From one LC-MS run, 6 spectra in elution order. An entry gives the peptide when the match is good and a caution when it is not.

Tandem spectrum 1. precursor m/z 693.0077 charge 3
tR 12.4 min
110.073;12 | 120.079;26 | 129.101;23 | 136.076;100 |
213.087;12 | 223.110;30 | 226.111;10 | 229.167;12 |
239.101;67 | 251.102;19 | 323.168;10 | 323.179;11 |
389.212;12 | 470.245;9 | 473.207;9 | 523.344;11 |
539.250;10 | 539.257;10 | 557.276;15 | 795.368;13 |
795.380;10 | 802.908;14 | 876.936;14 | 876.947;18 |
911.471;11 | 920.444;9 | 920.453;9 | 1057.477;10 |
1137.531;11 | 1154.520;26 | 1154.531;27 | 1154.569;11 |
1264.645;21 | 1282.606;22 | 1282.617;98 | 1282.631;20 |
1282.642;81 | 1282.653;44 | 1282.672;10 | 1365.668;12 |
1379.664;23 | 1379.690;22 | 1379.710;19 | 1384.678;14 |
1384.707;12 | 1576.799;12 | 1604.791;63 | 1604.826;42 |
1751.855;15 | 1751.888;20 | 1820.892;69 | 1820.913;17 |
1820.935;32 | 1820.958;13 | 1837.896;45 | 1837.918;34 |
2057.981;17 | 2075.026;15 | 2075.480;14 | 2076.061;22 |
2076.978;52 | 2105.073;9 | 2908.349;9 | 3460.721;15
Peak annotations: [(239.101, "y2"), (473.207, "y4"), (795.368, "y7"), (1282.631, "b11"), (1379.690, "b12"), (1604.791, "b14"), (802.908, "b14(2+)"), (1751.855, "b15"), (1264.645, "b11-H2O"), (1820.892, "b16-H2O"), (1576.799, "a14"), (2076.978, "precursor"), (323.168, "int(PPQ)"), (470.245, "int(PPQF)"), (557.276, "int(PPQFS)"), (120.079, "F immonium"), (136.076, "Y immonium")]
Assignment: KPGNKERGWNDPPQFSYG
Estimated probability: 90%
From protein: Steroid receptor RNA activator 1 (SRA1, Q9HD15) | Residues: 7-24

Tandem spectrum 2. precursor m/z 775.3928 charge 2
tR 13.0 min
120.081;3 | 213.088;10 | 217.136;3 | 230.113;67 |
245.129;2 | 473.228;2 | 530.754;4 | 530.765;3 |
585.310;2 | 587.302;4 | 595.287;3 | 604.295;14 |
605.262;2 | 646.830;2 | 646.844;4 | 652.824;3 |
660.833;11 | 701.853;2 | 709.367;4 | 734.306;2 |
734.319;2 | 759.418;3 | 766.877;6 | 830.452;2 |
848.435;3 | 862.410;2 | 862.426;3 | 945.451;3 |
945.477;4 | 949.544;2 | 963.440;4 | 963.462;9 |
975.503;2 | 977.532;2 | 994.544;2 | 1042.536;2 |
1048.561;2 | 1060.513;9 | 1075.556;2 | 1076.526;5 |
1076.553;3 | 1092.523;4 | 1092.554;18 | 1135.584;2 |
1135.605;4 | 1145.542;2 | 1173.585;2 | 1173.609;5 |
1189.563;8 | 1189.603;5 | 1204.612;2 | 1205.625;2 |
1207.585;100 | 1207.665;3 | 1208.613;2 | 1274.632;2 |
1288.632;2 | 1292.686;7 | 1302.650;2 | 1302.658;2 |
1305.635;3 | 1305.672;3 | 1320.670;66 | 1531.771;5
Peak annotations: [(230.113, "y2"), (1076.526, "y9"), (1204.612, "y10"), (1305.635, "y11"), (701.853, "y12(2+)"), (245.129, "b2"), (759.418, "b6"), (830.452, "b7"), (977.532, "b8"), (1092.554, "b9"), (1207.585, "b10"), (604.295, "b10(2+)"), (1320.670, "b11"), (660.833, "b11(2+)"), (709.367, "b12(2+)"), (213.088, "y2-NH3"), (1288.632, "y11-NH3"), (585.310, "b5-H2O"), (1075.556, "b9-NH3"), (1189.563, "b10-H2O"), (595.287, "b10-H2O(2+)"), (1302.650, "b11-H2O"), (217.136, "a2"), (949.544, "a8"), (1292.686, "a11"), (766.877, "precursor-NH3(2+)"), (120.081, "F immonium"), (1205.625, "y10+i")]
Assignment: FPTKERAFDDIPN
Estimated probability: 99%
From protein: Carbohydrate sulfotransferase 12 (CHST12, Q9NRB3) | Residues: 139-151

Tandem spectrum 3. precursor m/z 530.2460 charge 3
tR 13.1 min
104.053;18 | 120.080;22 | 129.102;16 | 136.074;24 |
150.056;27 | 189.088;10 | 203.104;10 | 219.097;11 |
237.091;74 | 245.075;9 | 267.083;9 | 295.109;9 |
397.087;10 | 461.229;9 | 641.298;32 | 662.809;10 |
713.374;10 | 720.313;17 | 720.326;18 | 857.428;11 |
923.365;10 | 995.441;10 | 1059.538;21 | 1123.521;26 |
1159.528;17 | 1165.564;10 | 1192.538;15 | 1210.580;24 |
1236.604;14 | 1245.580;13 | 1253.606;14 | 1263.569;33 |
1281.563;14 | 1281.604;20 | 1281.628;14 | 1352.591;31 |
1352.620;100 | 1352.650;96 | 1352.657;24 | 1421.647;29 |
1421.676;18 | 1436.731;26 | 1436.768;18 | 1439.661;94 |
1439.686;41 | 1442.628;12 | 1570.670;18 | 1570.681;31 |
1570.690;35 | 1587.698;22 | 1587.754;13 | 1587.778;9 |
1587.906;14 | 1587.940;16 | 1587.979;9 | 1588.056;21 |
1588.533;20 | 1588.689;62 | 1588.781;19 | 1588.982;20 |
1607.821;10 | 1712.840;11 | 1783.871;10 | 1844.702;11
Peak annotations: [(150.056, "y1"), (237.091, "y2"), (1123.521, "b9"), (1210.580, "b10"), (1281.604, "b11"), (641.298, "b11(2+)"), (1352.620, "b12"), (1439.661, "b13"), (720.326, "b13(2+)"), (1442.628, "y13-H2O"), (1192.538, "b10-H2O"), (1263.569, "b11-H2O"), (1421.647, "b13-H2O"), (1253.606, "a11"), (104.053, "M immonium"), (120.080, "F immonium")]
Assignment: KENERFFGDSAASM
Estimated probability: 90%
From protein: Hypoxia up-regulated protein 1 (HYOU1, Q9Y4L1) | Residues: 75-88

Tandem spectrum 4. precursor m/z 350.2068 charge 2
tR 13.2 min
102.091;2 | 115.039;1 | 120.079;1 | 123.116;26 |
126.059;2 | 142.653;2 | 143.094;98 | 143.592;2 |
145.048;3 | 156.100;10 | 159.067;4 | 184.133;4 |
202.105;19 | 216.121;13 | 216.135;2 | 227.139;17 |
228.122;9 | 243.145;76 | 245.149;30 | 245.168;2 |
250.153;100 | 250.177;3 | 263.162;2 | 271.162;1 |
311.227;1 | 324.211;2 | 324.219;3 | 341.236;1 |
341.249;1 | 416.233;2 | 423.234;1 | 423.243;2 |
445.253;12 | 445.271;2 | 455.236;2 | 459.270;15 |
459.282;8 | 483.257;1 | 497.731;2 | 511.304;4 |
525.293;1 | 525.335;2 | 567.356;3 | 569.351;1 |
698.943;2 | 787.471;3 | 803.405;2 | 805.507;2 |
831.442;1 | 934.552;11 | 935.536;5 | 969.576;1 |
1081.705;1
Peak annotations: no ion series assigned
Assignment: no confident match

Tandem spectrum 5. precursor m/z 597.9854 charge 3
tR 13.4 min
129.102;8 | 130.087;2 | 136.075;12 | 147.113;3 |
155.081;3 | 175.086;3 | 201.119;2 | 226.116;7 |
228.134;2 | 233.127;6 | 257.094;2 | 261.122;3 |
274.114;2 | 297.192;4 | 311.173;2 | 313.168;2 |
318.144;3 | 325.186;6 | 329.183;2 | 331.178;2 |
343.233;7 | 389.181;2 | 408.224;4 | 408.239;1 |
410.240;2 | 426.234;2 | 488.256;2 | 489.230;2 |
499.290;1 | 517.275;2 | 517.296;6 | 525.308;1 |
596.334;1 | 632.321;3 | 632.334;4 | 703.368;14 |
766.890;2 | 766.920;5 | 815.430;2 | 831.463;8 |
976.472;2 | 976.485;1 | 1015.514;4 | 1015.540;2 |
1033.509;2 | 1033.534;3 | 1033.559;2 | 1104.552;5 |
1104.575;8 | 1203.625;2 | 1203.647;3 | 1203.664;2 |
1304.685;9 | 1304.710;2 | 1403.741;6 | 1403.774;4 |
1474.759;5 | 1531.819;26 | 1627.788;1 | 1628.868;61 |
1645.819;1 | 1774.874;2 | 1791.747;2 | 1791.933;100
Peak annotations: no ion series assigned
Assignment: none found

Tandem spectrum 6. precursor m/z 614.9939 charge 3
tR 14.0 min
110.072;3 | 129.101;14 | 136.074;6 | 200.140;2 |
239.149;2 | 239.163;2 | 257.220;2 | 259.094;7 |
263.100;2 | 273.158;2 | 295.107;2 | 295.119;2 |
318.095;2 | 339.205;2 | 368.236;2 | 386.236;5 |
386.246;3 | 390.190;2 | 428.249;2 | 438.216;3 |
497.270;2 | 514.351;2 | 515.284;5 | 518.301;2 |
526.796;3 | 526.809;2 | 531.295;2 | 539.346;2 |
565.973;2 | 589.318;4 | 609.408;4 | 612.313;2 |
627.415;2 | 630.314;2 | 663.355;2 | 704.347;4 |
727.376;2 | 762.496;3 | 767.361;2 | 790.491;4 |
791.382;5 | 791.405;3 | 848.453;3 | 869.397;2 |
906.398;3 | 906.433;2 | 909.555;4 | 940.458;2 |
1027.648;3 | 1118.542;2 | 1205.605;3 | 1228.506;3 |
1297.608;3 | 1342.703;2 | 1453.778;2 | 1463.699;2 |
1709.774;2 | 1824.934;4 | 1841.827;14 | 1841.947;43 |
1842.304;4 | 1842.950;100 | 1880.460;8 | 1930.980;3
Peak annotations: [(390.190, "y3"), (518.301, "y4"), (589.318, "y5"), (704.347, "y6"), (791.382, "y7"), (906.398, "y8"), (273.158, "b3"), (386.236, "b4"), (514.351, "b5"), (627.415, "b6"), (790.491, "b7"), (526.796, "b9(2+)"), (663.355, "b12(2+)"), (1453.778, "b13"), (727.376, "b13(2+)"), (848.453, "b15(2+)"), (259.094, "y2-H2O"), (368.236, "b4-H2O"), (609.408, "b6-H2O"), (762.496, "a7"), (1842.950, "precursor"), (136.074, "Y immonium")]
Assignment: SGKIKIYFDSDAKIEE
Estimated probability: 99%
From protein: Mucolipin-2 (MCOLN2, Q8IZK6) | Residues: 258-273

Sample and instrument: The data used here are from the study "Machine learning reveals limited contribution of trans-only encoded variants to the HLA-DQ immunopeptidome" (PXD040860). organism=Homo sapiens. The sample: run type: fraction series; strain: IHW09061; material: HLA-homozygous B lymphoblastoid cells; medium: RPMI with 15% fetal bovine serum and sodium pyruvate; extract: HLA-DQ-bound peptides (SPVL3 antibody affinity eluate); fraction: RP-HPLC fraction 20. Protease treatment was omitted before the peptides were measured. What were the spectra measured on? TripleTOF 5600.